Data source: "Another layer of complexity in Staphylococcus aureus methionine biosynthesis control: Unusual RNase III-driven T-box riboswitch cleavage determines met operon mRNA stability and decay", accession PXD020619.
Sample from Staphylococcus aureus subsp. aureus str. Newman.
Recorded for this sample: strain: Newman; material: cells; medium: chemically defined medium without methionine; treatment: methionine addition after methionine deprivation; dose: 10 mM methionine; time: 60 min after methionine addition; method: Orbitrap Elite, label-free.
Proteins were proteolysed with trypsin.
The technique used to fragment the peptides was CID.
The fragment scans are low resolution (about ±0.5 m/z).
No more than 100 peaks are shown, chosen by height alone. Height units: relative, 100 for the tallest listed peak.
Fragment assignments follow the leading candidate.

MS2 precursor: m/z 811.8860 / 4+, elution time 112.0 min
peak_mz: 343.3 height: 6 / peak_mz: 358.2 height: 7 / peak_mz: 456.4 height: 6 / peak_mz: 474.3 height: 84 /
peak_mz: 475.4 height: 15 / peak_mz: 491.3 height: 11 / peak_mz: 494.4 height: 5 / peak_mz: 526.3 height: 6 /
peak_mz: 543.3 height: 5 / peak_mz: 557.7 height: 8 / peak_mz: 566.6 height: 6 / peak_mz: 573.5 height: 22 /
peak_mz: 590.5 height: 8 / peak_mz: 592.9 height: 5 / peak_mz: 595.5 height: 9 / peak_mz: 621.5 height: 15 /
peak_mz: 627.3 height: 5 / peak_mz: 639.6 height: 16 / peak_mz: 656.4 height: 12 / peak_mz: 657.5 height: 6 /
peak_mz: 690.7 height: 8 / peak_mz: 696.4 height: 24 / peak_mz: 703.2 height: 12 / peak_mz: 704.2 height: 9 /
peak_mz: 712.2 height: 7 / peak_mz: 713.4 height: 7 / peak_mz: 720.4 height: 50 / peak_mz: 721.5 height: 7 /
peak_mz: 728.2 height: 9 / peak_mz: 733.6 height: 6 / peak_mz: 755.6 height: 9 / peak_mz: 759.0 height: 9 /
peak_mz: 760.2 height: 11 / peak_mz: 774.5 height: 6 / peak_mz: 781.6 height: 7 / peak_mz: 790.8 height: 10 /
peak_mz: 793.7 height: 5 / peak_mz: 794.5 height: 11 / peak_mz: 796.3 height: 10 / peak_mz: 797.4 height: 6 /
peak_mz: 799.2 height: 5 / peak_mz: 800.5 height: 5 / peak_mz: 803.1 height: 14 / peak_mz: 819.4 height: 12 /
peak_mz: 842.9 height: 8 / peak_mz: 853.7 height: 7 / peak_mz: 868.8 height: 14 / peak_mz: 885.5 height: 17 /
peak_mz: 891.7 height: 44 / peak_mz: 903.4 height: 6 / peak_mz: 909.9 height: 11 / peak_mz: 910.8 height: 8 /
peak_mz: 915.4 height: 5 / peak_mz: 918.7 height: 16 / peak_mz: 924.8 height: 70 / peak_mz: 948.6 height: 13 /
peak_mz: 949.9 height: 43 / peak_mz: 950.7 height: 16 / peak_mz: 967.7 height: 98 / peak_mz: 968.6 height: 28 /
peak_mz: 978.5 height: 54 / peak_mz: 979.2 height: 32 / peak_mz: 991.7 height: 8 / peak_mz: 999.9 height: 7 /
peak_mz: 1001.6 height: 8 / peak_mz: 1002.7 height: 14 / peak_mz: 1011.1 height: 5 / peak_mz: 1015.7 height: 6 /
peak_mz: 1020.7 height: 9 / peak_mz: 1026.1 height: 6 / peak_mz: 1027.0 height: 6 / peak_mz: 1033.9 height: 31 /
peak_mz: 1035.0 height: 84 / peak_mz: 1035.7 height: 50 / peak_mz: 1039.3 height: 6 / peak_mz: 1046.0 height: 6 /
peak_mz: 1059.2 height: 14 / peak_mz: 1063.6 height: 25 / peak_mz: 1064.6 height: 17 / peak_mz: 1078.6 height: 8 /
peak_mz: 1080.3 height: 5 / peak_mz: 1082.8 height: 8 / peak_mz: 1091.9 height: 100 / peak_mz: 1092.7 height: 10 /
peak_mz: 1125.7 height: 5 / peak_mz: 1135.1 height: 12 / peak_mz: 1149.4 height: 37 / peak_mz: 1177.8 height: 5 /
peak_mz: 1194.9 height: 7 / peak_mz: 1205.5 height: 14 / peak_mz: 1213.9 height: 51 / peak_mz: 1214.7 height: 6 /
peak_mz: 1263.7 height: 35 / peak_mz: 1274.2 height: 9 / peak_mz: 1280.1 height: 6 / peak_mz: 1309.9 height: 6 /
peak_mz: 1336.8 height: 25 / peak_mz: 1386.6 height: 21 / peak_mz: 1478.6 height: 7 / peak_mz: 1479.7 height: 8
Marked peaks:
m/z 474.3: y4
m/z 573.5: y5
m/z 720.4: y6
m/z 819.4: y7
m/z 948.6: y8
m/z 1063.6: y9
m/z 755.6: y13++
m/z 1078.6: b9
m/z 1478.6: b13
m/z 868.8: b15++
m/z 949.9: b16++
m/z 978.5: b17++
m/z 1035.0: b18++
m/z 690.7: b18+++
m/z 1091.9: b19++
m/z 1149.4: b20++
m/z 1213.9: b21++
m/z 1336.8: b23++
m/z 891.7: b23+++
m/z 1386.6: b24++
m/z 924.8: b24+++
m/z 1033.9: b27+++
m/z 456.4: y4-H2O
m/z 475.4: y4 isotope
m/z 721.5: y6 isotope
m/z 1064.6: y9 isotope
What it could be:
1) DTDRDNFLTAEEAKEYGLIDEVM(+15.99)VPETK (firm, 99%)
Explained intensity: 51%
Backbone bonds with an ion: 13 of 27
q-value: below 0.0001
Source protein: ATP-dependent Clp protease proteolytic subunit (clpP, A6QF76)
Location: 168-195
Residues the ladder does not order: D1-T9, A10-A13, K14-E15, P25-T27